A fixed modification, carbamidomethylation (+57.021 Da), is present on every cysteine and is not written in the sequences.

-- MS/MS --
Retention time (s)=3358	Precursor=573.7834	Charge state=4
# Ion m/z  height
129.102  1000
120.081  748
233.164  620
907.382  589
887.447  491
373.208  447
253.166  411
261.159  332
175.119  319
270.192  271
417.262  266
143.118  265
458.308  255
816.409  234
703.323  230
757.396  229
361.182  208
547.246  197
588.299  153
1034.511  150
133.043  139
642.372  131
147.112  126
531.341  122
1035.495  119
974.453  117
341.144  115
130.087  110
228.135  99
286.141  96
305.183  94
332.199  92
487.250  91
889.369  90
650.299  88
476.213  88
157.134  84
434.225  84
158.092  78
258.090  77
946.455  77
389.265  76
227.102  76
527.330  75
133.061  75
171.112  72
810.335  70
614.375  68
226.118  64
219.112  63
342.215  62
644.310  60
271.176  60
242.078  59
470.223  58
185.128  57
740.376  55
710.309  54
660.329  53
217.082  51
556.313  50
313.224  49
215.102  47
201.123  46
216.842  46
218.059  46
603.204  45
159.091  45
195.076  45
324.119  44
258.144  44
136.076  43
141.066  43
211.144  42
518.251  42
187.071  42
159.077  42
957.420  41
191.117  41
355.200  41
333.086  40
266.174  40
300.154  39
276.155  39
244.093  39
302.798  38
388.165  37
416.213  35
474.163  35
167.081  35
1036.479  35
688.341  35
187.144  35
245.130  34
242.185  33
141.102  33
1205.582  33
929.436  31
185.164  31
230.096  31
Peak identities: 120.081 = F immonium, 129.102 = y1-H2O, 130.087 = y1-NH3, 133.043 = C(cam) immonium, 147.112 = y1, 228.135 = int. GIG, 253.166 = b2-NH3, 270.192 = b2, 305.183 = y3, 333.086 = int. DCG, 341.144 = int. PQD, 388.165 = int. CGIG, 389.265 = a3, 416.213 = y4-H2O, 417.262 = b3, 434.225 = y4, 474.163 = int. PCSE, 518.251 = y9^2, 603.204 = int. PCSEE, 614.375 = a5, 642.372 = b5, 650.299 = y6, 688.341 = y13^2, 740.376 = b6-NH3, 757.396 = b6, 810.335 = y7, 889.369 = y8-H2O, 907.382 = y8, 929.436 = y17-H2O^2, 946.455 = a8, 957.420 = b8-NH3, 974.453 = b8, 1205.582 = y11
Sequences that fit:
1) IRFPQDCGIGIKPCSEEGTK (firm, 99%)
Explained intensity: 44%
Backbone bonds with an ion: 14 of 19
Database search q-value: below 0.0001
Organism: Proteus mirabilis
Observed mass: 2291.104 Da
Order not fixed by the main ion series: I1-R2, P4-Q5, G10-I11, S15-E16, G18-T19
Another precursor seems to contribute: IFAIDTNPEK (2+, m/z 574.30): 261.159 = b2, 276.155 = y2, 332.199 = b3, 373.208 = y3, 487.250 = y4, 588.299 = y5, 703.323 = y6, 816.409 = y7, 887.447 = y8, 1034.511 = y9

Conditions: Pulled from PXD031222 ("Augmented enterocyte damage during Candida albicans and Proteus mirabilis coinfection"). Species listed for the study: Candida albicans and Proteus mirabilis HI4320. Recorded for this sample: strain: HI4320; medium: KBM cell culture medium; treatment: none (unconditioned medium); time: 5 h. Cleavage enzyme: trypsin. Measured on Q Exactive HF.